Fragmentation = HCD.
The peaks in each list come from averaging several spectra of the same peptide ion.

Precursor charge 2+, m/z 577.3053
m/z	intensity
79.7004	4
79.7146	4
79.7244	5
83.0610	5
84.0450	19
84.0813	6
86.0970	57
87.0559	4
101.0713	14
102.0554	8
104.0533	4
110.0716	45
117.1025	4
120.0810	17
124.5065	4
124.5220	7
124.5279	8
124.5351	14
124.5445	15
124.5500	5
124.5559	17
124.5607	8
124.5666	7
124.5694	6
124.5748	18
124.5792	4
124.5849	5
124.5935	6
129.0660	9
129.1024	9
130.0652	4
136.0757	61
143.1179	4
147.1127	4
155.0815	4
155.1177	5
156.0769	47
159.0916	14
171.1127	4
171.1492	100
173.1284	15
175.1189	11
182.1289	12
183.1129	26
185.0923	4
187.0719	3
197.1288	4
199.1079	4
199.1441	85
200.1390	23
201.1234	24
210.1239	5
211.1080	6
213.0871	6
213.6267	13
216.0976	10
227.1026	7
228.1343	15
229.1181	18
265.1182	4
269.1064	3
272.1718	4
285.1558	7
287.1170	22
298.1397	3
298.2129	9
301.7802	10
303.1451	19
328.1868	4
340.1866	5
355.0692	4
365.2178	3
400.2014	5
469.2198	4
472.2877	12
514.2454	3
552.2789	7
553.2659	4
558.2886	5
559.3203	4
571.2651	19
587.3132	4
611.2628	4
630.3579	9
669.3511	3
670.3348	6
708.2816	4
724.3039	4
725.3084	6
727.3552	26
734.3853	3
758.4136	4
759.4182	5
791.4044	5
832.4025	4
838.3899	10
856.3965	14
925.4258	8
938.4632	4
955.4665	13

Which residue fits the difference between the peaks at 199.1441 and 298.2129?
The peaks are 99.0688 apart, matching valine (V) with residue mass 99.0684.

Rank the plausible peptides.
VVVEGVGNLMH
Confidence: 0.99

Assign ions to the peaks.
imm(E-H2O) 84.05, imm(L/I) 86.10, imm(N) 87.06, imm(E) 102.06, imm(M) 104.05, imm(H) 110.07, y1 156.08, a2 171.15, EG internal 187.07, b2 199.14, NL-CO internal 200.14, VE-CO internal 201.12, VE-H2O internal 211.11, NL internal 228.13, VE internal 229.12, y2-H2O 269.11, GNL internal 285.16, y2 287.12, b3 298.21, VVE internal 328.19, y3 400.20, y4 514.25, y5 571.27, y6 670.33, y7 727.36, y8-H2O 838.39, y8 856.40, y9 955.47

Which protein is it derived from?
GTP pyrophosphokinase (relA, P0AG20), residues 597 to 607.

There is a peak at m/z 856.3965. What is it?
Peak at m/z 856.3965, assigned y8: the last 8 residues (EGVGNLMH), charge 1+.